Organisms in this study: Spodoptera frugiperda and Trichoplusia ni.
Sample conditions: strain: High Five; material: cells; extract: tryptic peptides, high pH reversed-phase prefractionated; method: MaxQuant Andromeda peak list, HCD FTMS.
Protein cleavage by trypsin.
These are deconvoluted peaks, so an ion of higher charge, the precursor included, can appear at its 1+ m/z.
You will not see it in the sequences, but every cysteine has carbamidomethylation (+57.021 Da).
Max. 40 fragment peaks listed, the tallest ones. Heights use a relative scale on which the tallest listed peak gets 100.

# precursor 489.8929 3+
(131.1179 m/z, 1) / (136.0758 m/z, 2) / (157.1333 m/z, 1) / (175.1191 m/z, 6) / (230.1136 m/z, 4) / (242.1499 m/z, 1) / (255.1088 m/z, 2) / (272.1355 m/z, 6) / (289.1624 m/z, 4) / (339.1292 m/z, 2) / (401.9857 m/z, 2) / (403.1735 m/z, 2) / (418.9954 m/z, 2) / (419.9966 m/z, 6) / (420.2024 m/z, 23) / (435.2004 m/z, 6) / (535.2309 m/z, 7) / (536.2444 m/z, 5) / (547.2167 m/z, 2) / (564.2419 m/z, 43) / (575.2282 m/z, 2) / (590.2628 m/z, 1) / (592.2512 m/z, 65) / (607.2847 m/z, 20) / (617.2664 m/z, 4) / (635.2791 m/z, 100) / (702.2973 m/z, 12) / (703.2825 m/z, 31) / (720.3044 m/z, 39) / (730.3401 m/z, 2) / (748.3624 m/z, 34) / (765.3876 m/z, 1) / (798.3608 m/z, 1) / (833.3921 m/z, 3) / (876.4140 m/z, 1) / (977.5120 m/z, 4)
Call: RDYEALQGDMNR [confident, 99%]
Mods: none | Chemical formula: C59H94N20O22S | Theoretical neutral mass: 1466.6572 Da | Precursor mass error: -0.2 ppm | Matched intensity: 94% | Bonds covered: 10 of 11 | Precursor neutral mass: 1466.657 Da
Explained peaks:
(131.1179 m/z, 1) "?" / (136.0758 m/z, 2) "imm Y" / (157.1333 m/z, 1) "?" / (175.1191 m/z, 6) "y1" / (230.1136 m/z, 4) "?" / (242.1499 m/z, 1) "int. LQ" / (255.1088 m/z, 2) "b2-NH3" / (272.1355 m/z, 6) "b2" / (289.1624 m/z, 4) "y2" / (339.1292 m/z, 2) "?" / (401.9857 m/z, 2) "?" / (403.1735 m/z, 2) "y3-NH3" / (418.9954 m/z, 2) "?" / (419.9966 m/z, 6) "?" / (420.2024 m/z, 23) "y3" / (435.2004 m/z, 6) "b3" / (535.2309 m/z, 7) "y4" / (536.2444 m/z, 5) "a4" / (547.2167 m/z, 2) "b4-NH3" / (564.2419 m/z, 43) "b4" / (575.2282 m/z, 2) "y5-NH3" / (590.2628 m/z, 1) "b10²⁺" / (592.2512 m/z, 65) "y5" / (607.2847 m/z, 20) "a5" / (617.2664 m/z, 4) "b5-H2O" / (635.2791 m/z, 100) "b5" / (702.2973 m/z, 12) "y6-H2O" / (703.2825 m/z, 31) "y6-NH3" / (720.3044 m/z, 39) "y6" / (730.3401 m/z, 2) "?" / (748.3624 m/z, 34) "b6" / (765.3876 m/z, 1) "?" / (798.3608 m/z, 1) "?" / (833.3921 m/z, 3) "y7" / (876.4140 m/z, 1) "b7" / (977.5120 m/z, 4) "?"